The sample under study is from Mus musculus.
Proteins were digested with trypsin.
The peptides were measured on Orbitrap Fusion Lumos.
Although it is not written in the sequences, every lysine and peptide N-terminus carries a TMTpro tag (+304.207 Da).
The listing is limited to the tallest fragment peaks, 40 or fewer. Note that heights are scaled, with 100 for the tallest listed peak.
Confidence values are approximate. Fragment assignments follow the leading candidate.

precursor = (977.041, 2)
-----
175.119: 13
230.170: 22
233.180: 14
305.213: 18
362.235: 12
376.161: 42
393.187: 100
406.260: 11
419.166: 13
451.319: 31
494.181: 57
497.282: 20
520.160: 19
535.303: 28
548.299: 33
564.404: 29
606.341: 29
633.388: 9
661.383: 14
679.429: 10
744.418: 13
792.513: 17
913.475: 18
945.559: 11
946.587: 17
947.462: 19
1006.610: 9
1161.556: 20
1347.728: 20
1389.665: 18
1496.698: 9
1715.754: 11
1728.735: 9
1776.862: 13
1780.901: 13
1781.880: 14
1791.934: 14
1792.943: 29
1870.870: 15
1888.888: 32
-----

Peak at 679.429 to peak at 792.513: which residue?
The gap amounts to 113.084; the matching residue is leucine or isoleucine (L/I) at residue mass 113.084.

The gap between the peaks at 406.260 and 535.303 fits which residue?
The peaks are 129.043 apart, matching glutamate (E) with residue mass 129.043.

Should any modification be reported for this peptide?
Negative.

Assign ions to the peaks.
451.319 is y(1) | 564.404 is y(2) | 679.429 is y(3) | 792.513 is y(4) | 1006.610 is y(6) | 1347.728 is y(9) | 406.260 is b(1) | 535.303 is b(2) | 606.341 is b(3) | 947.462 is b(6) | 1161.556 is b(8) | 1389.665 is b(10) | 305.213 is cleaved tag

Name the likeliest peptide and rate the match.
1. TEAPEDVDLDLK	almost certain

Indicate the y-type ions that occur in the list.
y1, y2, y3, y4, y6 and y9.

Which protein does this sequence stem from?
LIM domain and actin-binding protein 1 (Lima1, Q9ERG0), residues 563 to 574.